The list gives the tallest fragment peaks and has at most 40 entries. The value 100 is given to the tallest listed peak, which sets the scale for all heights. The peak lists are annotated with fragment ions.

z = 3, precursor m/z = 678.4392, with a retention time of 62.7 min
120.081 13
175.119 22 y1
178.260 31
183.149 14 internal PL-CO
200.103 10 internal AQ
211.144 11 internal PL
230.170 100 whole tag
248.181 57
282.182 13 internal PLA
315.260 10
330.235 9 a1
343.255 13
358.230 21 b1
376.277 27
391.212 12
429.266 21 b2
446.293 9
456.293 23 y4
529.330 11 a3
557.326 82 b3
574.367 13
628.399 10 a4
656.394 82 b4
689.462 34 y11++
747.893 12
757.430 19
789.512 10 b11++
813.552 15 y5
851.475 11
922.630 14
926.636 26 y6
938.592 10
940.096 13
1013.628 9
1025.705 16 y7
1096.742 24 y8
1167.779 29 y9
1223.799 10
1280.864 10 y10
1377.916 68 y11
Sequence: [TMT6plex]-QAQVPLAAVIK[TMT6plex]PLAR
Confidence: high, 99%
Elemental formula: C88[13C]8H167N23[15N]2O22
Error: +1.5 ppm

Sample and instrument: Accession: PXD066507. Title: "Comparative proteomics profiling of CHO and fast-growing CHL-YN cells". Sample: Cricetulus griseus. The sample: tmt channels: CHO-K1-IgG cells, CHL-YN-IgG cells, lung tissue (triplicates); fraction: 24. Proteolysis: trypsin. These are HCD spectra acquired on Orbitrap Fusion Lumos.